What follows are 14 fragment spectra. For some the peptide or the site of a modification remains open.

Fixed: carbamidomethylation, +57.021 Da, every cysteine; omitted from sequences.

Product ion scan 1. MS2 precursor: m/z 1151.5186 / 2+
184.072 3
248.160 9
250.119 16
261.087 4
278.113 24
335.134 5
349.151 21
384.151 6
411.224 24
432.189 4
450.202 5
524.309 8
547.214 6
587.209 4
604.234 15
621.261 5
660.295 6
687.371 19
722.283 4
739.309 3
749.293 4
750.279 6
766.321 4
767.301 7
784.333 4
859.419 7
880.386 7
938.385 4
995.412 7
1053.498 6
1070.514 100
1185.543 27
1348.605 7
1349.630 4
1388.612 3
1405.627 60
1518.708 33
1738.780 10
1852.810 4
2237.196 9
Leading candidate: NYATNGYLGYDPNGDYIYTK
Assignment confidence: very strong, 99%
Also possible: none
Monoisotopic mass: 2301.0226 Da
Backbone bonds with an ion: 15 of 19
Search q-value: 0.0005
Stretches of unproven order: N1-Y2, P12-N13, G14-D15, T19-K20
Matched peaks:
184.072 3 unknown
248.160 9 y2
250.119 16 a2
261.087 4 b2-NH3
278.113 24 b2
335.134 5 int(NGY)
349.151 21 b3
384.151 6 int(DPNG)
411.224 24 y3
432.189 4 b4-H2O
450.202 5 b4
524.309 8 y4
547.214 6 b5-NH3
587.209 4 unknown
604.234 15 b6-NH3
621.261 5 b6
660.295 6 int(PNGDYI)
687.371 19 y5
722.283 4 unknown
739.309 3 unknown
749.293 4 unknown
750.279 6 unknown
766.321 4 b7-H2O
767.301 7 b7-NH3
784.333 4 b7
859.419 7 y7
880.386 7 b8-NH3
938.385 4 unknown
995.412 7 unknown
1053.498 6 y9-NH3
1070.514 100 y9
1185.543 27 y10
1348.605 7 y11
1349.630 4 unknown
1388.612 3 y12-NH3
1405.627 60 y12
1518.708 33 y13
1738.780 10 y15
1852.810 4 unknown
2237.196 9 unknown

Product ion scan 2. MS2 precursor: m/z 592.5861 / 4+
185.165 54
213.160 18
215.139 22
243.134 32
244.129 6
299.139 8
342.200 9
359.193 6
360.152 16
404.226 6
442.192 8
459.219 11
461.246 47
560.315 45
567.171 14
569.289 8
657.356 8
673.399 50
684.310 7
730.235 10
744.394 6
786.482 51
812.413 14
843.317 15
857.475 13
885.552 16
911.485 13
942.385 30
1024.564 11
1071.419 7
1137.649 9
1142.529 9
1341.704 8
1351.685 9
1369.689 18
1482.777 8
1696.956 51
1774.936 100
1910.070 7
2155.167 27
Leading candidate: VLSSANVPKDEVDKVILVGGATR
Assignment confidence: strong, 90%
Also possible: none
Monoisotopic mass: 2366.3169 Da
Backbone bonds with an ion: 9 of 22
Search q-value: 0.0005
Stretches of unproven order: V1-L2, S3-A5, N6-V7, P8-K14, G20-R23
Matched peaks:
185.165 54 a2
213.160 18 b2
215.139 22 unknown
243.134 32 unknown
244.129 6 int(KD)
299.139 8 unknown
342.200 9 unknown
359.193 6 int(LSSA)
360.152 16 int(SSAN)
404.226 6 y4
442.192 8 unknown
459.219 11 unknown
461.246 47 y5
560.315 45 y6
567.171 14 unknown
569.289 8 int(PKDEV)
657.356 8 unknown
673.399 50 y7
684.310 7 unknown
730.235 10 unknown
744.394 6 unknown
786.482 51 y8
812.413 14 unknown
843.317 15 unknown
857.475 13 unknown
885.552 16 y9
911.485 13 unknown
942.385 30 unknown
1024.564 11 unknown
1071.419 7 unknown
1137.649 9 unknown
1142.529 9 unknown
1341.704 8 unknown
1351.685 9 unknown
1369.689 18 unknown
1482.777 8 b14
1696.956 51 y16
1774.936 100 unknown
1910.070 7 y18
2155.167 27 y21

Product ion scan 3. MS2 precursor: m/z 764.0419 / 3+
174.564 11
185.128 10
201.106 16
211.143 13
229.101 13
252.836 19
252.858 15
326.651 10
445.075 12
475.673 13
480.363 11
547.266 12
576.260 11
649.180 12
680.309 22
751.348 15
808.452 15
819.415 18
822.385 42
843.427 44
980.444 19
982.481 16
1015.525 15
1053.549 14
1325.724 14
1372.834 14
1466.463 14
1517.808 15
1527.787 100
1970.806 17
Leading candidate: VGMVDEIVPLGEASAAAMAAMEK
Assignment confidence: strong, 90%
Also possible: none
Monoisotopic mass: 2289.1055 Da
Backbone bonds with an ion: 6 of 22
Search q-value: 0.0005
Stretches of unproven order: V1-V8, P9-L10, G11-A13, S14-A15, M18-K23
Matched peaks:
174.564 11 unknown
185.128 10 unknown
201.106 16 unknown
211.143 13 unknown
229.101 13 unknown
252.836 19 unknown
252.858 15 unknown
326.651 10 unknown
445.075 12 unknown
475.673 13 unknown
480.363 11 unknown
547.266 12 unknown
576.260 11 unknown
649.180 12 unknown
680.309 22 y6
751.348 15 y7
808.452 15 unknown
819.415 18 unknown
822.385 42 y8
843.427 44 b8
980.444 19 y10
982.481 16 unknown
1015.525 15 unknown
1053.549 14 b10
1325.724 14 unknown
1372.834 14 unknown
1466.463 14 unknown
1517.808 15 unknown
1527.787 100 unknown
1970.806 17 unknown

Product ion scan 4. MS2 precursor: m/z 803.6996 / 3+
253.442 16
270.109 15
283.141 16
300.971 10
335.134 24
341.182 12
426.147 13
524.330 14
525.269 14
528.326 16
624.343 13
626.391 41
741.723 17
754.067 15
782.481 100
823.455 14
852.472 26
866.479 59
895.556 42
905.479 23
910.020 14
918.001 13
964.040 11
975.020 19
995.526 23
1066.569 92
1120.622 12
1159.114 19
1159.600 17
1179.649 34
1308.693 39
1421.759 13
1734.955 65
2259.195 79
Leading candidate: (+42.01)-LQGCDCHSTEYVERLKDEK
Assignment confidence: weak, 60%
Also possible: none
Matched peaks:
253.442 16 unknown
270.109 15 unknown
283.141 16 unknown
300.971 10 unknown
335.134 24 unknown
341.182 12 b3
426.147 13 unknown
524.330 14 unknown
525.269 14 unknown
528.326 16 unknown
624.343 13 unknown
626.391 41 unknown
741.723 17 unknown
754.067 15 unknown
782.481 100 unknown
823.455 14 unknown
852.472 26 unknown
866.479 59 unknown
895.556 42 unknown
905.479 23 unknown
910.020 14 unknown
918.001 13 unknown
964.040 11 unknown
975.020 19 unknown
995.526 23 unknown
1066.569 92 unknown
1120.622 12 unknown
1159.114 19 unknown
1159.600 17 unknown
1179.649 34 y9
1308.693 39 y10
1421.759 13 unknown
1734.955 65 unknown
2259.195 79 unknown

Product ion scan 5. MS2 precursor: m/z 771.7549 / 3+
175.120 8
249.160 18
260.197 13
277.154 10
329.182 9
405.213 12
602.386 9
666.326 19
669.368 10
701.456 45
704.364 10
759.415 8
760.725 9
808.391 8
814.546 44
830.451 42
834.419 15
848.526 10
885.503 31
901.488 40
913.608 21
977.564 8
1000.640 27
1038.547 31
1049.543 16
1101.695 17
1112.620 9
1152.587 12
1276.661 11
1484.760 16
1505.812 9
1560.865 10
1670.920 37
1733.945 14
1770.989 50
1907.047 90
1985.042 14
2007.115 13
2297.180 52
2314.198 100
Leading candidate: LYQFNPAYSQTSVISQILLK
Assignment confidence: very strong, 99%
Also possible: none
Monoisotopic mass: 2312.2416 Da
Backbone bonds with an ion: 10 of 19
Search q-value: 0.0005
Stretches of unproven order: L1-Y2, F4-N5, P6-A7, Y8-Q10, S15-L18, L19-K20
Matched peaks:
175.120 8 unknown
249.160 18 a2
260.197 13 y2
277.154 10 b2
329.182 9 int(ISQ)
405.213 12 b3
602.386 9 unknown
666.326 19 b5
669.368 10 unknown
701.456 45 y6
704.364 10 unknown
759.415 8 unknown
760.725 9 unknown
808.391 8 unknown
814.546 44 y7
830.451 42 unknown
834.419 15 b7
848.526 10 unknown
885.503 31 unknown
901.488 40 unknown
913.608 21 y8
977.564 8 unknown
1000.640 27 y9
1038.547 31 unknown
1049.543 16 unknown
1101.695 17 y10
1112.620 9 unknown
1152.587 12 unknown
1276.661 11 unknown
1484.760 16 unknown
1505.812 9 unknown
1560.865 10 unknown
1670.920 37 unknown
1733.945 14 unknown
1770.989 50 unknown
1907.047 90 unknown
1985.042 14 unknown
2007.115 13 unknown
2297.180 52 unknown
2314.198 100 unknown

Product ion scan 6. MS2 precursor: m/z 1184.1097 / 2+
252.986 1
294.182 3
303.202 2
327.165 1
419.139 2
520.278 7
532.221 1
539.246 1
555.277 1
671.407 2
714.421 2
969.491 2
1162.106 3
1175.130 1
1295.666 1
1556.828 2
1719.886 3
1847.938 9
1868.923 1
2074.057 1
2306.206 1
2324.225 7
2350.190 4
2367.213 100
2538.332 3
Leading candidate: (-17.03)-QCFLSLGALVNRITYQPEFK
Assignment confidence: strong, 90%
Also possible: none
Monoisotopic mass: 2366.2093 Da
Backbone bonds with an ion: 7 of 19
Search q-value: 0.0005
Stretches of unproven order: Q1-F3, S5-V10, N11-T14, P17-E18, F19-K20
Matched peaks:
252.986 1 unknown
294.182 3 y2
303.202 2 unknown
327.165 1 unknown
419.139 2 b3
520.278 7 y4
532.221 1 b4
539.246 1 unknown
555.277 1 unknown
671.407 2 unknown
714.421 2 unknown
969.491 2 unknown
1162.106 3 unknown
1175.130 1 unknown
1295.666 1 y10
1556.828 2 b14
1719.886 3 b15
1847.938 9 b16
1868.923 1 unknown
2074.057 1 b18
2306.206 1 unknown
2324.225 7 unknown
2350.190 4 unknown
2367.213 100 precursor
2538.332 3 unknown

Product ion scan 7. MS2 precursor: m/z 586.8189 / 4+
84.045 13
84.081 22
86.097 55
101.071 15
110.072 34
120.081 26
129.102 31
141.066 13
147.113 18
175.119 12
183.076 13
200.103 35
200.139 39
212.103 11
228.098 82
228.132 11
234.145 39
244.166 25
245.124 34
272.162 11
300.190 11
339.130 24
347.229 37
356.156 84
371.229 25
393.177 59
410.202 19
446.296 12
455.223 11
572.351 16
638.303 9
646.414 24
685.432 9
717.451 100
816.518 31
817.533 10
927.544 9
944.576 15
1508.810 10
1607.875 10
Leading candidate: VPNAAHFVVNKEDHTLGNLLR
Assignment confidence: strong, 90%
Also possible: none
Monoisotopic mass: 2343.2448 Da
Backbone bonds with an ion: 5 of 20
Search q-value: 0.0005
Stretches of unproven order: V1-F7, V9-T15, G17-L20
Matched peaks:
84.045 13 imm(E-H2O)
84.081 22 imm(K-NH3)
86.097 55 imm(L/I)
101.071 15 unknown
110.072 34 imm(H)
120.081 26 imm(F)
129.102 31 unknown
141.066 13 unknown
147.113 18 unknown
175.119 12 y1
183.076 13 unknown
200.103 35 unknown
200.139 39 unknown
212.103 11 unknown
228.098 82 unknown
228.132 11 unknown
234.145 39 unknown
244.166 25 unknown
245.124 34 unknown
272.162 11 unknown
300.190 11 unknown
339.130 24 unknown
347.229 37 unknown
356.156 84 unknown
371.229 25 unknown
393.177 59 unknown
410.202 19 unknown
446.296 12 unknown
455.223 11 unknown
572.351 16 y5
638.303 9 unknown
646.414 24 unknown
685.432 9 y6
717.451 100 unknown
816.518 31 unknown
817.533 10 unknown
927.544 9 unknown
944.576 15 unknown
1508.810 10 y13
1607.875 10 y14

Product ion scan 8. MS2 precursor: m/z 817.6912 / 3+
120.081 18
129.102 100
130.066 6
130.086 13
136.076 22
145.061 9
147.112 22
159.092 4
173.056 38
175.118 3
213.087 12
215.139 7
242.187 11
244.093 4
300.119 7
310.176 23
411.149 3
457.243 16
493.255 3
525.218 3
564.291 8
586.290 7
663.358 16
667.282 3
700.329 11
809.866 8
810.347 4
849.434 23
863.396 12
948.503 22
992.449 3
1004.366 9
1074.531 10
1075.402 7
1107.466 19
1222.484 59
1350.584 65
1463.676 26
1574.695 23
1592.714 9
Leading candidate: AGGVHAAVWVPDSEASTCMSCMK
Assignment confidence: strong, 90%
Also possible: none
Monoisotopic mass: 2450.0487 Da
Backbone bonds with an ion: 9 of 22
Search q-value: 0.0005
Stretches of unproven order: A1-A6, P11-E14, S16-M19, S20-M22
Matched peaks:
120.081 18 unknown
129.102 100 y1-H2O
130.066 6 unknown
130.086 13 y1-NH3
136.076 22 unknown
145.061 9 unknown
147.112 22 y1
159.092 4 imm(W)
173.056 38 unknown
175.118 3 unknown
213.087 12 unknown
215.139 7 unknown
242.187 11 unknown
244.093 4 unknown
300.119 7 unknown
310.176 23 unknown
411.149 3 unknown
457.243 16 unknown
493.255 3 b6
525.218 3 y4
564.291 8 b7
586.290 7 unknown
663.358 16 b8
667.282 3 unknown
700.329 11 unknown
809.866 8 unknown
810.347 4 unknown
849.434 23 b9
863.396 12 unknown
948.503 22 b10
992.449 3 unknown
1004.366 9 y8
1074.531 10 unknown
1075.402 7 y9
1107.466 19 unknown
1222.484 59 unknown
1350.584 65 unknown
1463.676 26 unknown
1574.695 23 unknown
1592.714 9 unknown

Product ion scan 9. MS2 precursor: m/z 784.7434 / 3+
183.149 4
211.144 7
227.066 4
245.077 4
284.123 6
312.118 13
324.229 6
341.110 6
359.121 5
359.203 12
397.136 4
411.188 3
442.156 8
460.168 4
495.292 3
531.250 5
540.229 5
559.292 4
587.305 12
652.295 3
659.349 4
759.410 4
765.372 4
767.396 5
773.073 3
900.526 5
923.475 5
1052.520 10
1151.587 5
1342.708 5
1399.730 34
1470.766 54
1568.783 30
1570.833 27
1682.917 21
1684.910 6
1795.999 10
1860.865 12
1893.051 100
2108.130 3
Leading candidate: EDNTPLIVAGGGGGVDKLKGDSPR
Assignment confidence: very strong, 99%
Also possible: none
Monoisotopic mass: 2351.2081 Da
Backbone bonds with an ion: 12 of 23
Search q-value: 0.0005
Stretches of unproven order: E1-D2, I7-V8, G11-D16, K17-L18, G20-D21, S22-R24
Matched peaks:
183.149 4 int(PL-CO)
211.144 7 int(PL)
227.066 4 b2-H2O
245.077 4 b2
284.123 6 unknown
312.118 13 unknown
324.229 6 int(PLI)
341.110 6 b3-H2O
359.121 5 b3
359.203 12 y3
397.136 4 unknown
411.188 3 unknown
442.156 8 b4-H2O
460.168 4 b4
495.292 3 unknown
531.250 5 y5
540.229 5 unknown
559.292 4 unknown
587.305 12 unknown
652.295 3 b6-H2O
659.349 4 y6
759.410 4 unknown
765.372 4 b7-H2O
767.396 5 unknown
773.073 3 unknown
900.526 5 y8
923.475 5 unknown
1052.520 10 unknown
1151.587 5 unknown
1342.708 5 y14
1399.730 34 y15
1470.766 54 y16
1568.783 30 unknown
1570.833 27 unknown
1682.917 21 y18
1684.910 6 unknown
1795.999 10 y19
1860.865 12 unknown
1893.051 100 y20
2108.130 3 y22

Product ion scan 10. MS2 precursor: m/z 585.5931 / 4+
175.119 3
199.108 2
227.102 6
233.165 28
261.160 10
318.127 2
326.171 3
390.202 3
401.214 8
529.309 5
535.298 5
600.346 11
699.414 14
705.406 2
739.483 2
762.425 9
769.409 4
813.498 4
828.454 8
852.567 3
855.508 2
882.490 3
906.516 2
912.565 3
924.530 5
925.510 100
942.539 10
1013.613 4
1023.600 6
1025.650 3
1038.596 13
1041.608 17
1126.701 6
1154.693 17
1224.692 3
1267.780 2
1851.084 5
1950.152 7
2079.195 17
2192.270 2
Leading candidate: FLEVLRPFISVLPEVAKPER
Assignment confidence: very strong, 99%
Also possible: none
Monoisotopic mass: 2338.3413 Da
Backbone bonds with an ion: 14 of 19
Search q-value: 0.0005
Stretches of unproven order: L5-P7, F8-I9, S10-V11, P18-E19
Matched peaks:
175.119 3 y1
199.108 2 int(PE-CO)
227.102 6 int(PE)
233.165 28 a2
261.160 10 b2
318.127 2 unknown
326.171 3 int(PEV)
390.202 3 b3
401.214 8 y3
529.309 5 y4
535.298 5 unknown
600.346 11 y5
699.414 14 y6
705.406 2 unknown
739.483 2 unknown
762.425 9 unknown
769.409 4 unknown
813.498 4 unknown
828.454 8 y7
852.567 3 unknown
855.508 2 b7
882.490 3 unknown
906.516 2 unknown
912.565 3 unknown
924.530 5 unknown
925.510 100 y8
942.539 10 unknown
1013.613 4 unknown
1023.600 6 unknown
1025.650 3 unknown
1038.596 13 y9
1041.608 17 unknown
1126.701 6 unknown
1154.693 17 unknown
1224.692 3 y11
1267.780 2 unknown
1851.084 5 y16
1950.152 7 y17
2079.195 17 y18
2192.270 2 y19

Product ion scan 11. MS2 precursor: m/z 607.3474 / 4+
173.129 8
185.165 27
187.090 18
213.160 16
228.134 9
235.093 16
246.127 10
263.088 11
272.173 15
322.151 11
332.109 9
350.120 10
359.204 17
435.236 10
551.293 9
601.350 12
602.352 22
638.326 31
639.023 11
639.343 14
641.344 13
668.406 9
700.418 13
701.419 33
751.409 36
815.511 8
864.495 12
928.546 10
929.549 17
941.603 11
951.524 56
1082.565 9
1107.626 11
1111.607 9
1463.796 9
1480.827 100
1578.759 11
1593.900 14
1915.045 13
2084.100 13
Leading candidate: VILWPSHIPYLPRPPSIANQK
Assignment confidence: strong, 90%
Also possible: none
Monoisotopic mass: 2425.3634 Da
Backbone bonds with an ion: 5 of 20
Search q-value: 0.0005
Stretches of unproven order: V1-I2, L3-W4, P5-H7, P9-L11, P12-K21
Matched peaks:
173.129 8 unknown
185.165 27 a2
187.090 18 unknown
213.160 16 b2
228.134 9 unknown
235.093 16 unknown
246.127 10 unknown
263.088 11 unknown
272.173 15 unknown
322.151 11 int(PSH)
332.109 9 unknown
350.120 10 unknown
359.204 17 unknown
435.236 10 int(PSHI)
551.293 9 unknown
601.350 12 unknown
602.352 22 unknown
638.326 31 unknown
639.023 11 y17+++
639.343 14 unknown
641.344 13 unknown
668.406 9 unknown
700.418 13 unknown
701.419 33 unknown
751.409 36 unknown
815.511 8 unknown
864.495 12 unknown
928.546 10 b8-H2O
929.549 17 unknown
941.603 11 unknown
951.524 56 unknown
1082.565 9 unknown
1107.626 11 y10
1111.607 9 unknown
1463.796 9 y13-NH3
1480.827 100 y13
1578.759 11 unknown
1593.900 14 y14
1915.045 13 y17
2084.100 13 y18-NH3

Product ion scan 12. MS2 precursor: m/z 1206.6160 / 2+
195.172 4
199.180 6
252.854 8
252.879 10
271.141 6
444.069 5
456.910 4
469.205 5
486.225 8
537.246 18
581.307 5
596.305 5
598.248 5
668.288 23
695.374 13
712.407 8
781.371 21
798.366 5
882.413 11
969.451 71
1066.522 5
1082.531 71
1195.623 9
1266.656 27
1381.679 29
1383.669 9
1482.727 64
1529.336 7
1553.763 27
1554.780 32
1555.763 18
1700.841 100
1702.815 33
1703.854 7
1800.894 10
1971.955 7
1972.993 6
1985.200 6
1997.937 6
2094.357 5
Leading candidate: LLSQGNVFATDAIISTLMTCTR
Assignment confidence: very strong, 99%
Also possible: none
Monoisotopic mass: 2411.2189 Da
Backbone bonds with an ion: 12 of 21
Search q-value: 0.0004
Stretches of unproven order: L1-V7, T19-R22
Matched peaks:
195.172 4 unknown
199.180 6 a2
252.854 8 unknown
252.879 10 unknown
271.141 6 int(GNV)
444.069 5 unknown
456.910 4 unknown
469.205 5 unknown
486.225 8 unknown
537.246 18 y4
581.307 5 unknown
596.305 5 b6-NH3
598.248 5 unknown
668.288 23 y5
695.374 13 b7-NH3
712.407 8 b7
781.371 21 y6
798.366 5 unknown
882.413 11 y7
969.451 71 y8
1066.522 5 unknown
1082.531 71 y9
1195.623 9 y10
1266.656 27 y11
1381.679 29 y12
1383.669 9 unknown
1482.727 64 y13
1529.336 7 unknown
1553.763 27 y14
1554.780 32 y14 isotope
1555.763 18 unknown
1700.841 100 y15
1702.815 33 unknown
1703.854 7 unknown
1800.894 10 unknown
1971.955 7 unknown
1972.993 6 unknown
1985.200 6 unknown
1997.937 6 unknown
2094.357 5 unknown

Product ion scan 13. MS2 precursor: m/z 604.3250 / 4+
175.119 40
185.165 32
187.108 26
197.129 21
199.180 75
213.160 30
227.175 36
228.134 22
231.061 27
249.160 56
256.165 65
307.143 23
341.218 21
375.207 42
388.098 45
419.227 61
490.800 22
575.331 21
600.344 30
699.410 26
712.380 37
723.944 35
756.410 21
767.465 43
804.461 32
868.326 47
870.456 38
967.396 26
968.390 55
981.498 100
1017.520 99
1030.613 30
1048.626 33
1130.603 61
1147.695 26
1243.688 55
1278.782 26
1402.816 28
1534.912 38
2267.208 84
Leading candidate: FPEEVQKDVVILFSAHSLPMK
Assignment confidence: strong, 90%
Also possible: none
Monoisotopic mass: 2413.2716 Da
Backbone bonds with an ion: 8 of 20
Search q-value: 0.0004
Stretches of unproven order: P2-V10, S14-A15, S17-L18, P19-K21
Matched peaks:
175.119 40 unknown
185.165 32 unknown
187.108 26 unknown
197.129 21 unknown
199.180 75 unknown
213.160 30 unknown
227.175 36 unknown
228.134 22 unknown
231.061 27 unknown
249.160 56 unknown
256.165 65 unknown
307.143 23 unknown
341.218 21 unknown
375.207 42 y3
388.098 45 unknown
419.227 61 int(LFSA)
490.800 22 unknown
575.331 21 y5
600.344 30 unknown
699.410 26 unknown
712.380 37 y6
723.944 35 unknown
756.410 21 y20+++
767.465 43 unknown
804.461 32 unknown
868.326 47 unknown
870.456 38 y8
967.396 26 unknown
968.390 55 unknown
981.498 100 unknown
1017.520 99 y9
1030.613 30 unknown
1048.626 33 unknown
1130.603 61 y10
1147.695 26 unknown
1243.688 55 y11
1278.782 26 unknown
1402.816 28 unknown
1534.912 38 unknown
2267.208 84 y20

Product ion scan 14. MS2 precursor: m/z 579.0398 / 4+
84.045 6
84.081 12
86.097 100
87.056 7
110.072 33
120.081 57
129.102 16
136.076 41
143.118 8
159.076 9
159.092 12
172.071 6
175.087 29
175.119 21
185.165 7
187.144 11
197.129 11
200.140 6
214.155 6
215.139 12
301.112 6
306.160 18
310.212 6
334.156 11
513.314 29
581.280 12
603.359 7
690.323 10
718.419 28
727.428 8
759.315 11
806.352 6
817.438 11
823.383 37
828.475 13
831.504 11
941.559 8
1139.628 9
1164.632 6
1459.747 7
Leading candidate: DAVKDDDYLNGEFISTVQKR
Assignment confidence: strong, 90%
Also possible: none
Monoisotopic mass: 2312.1285 Da
Backbone bonds with an ion: 5 of 19
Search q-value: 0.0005
Stretches of unproven order: D1-D7, Y8-N10, G11-F13, S15-K19
Matched peaks:
84.045 6 imm(E-H2O)
84.081 12 imm(K-NH3)
86.097 100 imm(L/I)
87.056 7 imm(N)
110.072 33 unknown
120.081 57 imm(F)
129.102 16 unknown
136.076 41 imm(Y)
143.118 8 unknown
159.076 9 a2
159.092 12 unknown
172.071 6 int(NG)
175.087 29 unknown
175.119 21 y1
185.165 7 unknown
187.144 11 unknown
197.129 11 unknown
200.140 6 unknown
214.155 6 unknown
215.139 12 unknown
301.112 6 int(NGE)
306.160 18 unknown
310.212 6 unknown
334.156 11 unknown
513.314 29 y4-NH3
581.280 12 unknown
603.359 7 unknown
690.323 10 unknown
718.419 28 y6
727.428 8 unknown
759.315 11 b7
806.352 6 unknown
817.438 11 unknown
823.383 37 unknown
828.475 13 unknown
831.504 11 y7
941.559 8 unknown
1139.628 9 unknown
1164.632 6 y10
1459.747 7 unknown

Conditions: Organism of origin: Nematostella vectensis. Protease used: trypsin. The experiment used Q Exactive as its mass spectrometer. These are deconvoluted peaks, so an ion of higher charge, the precursor included, can appear at its 1+ m/z.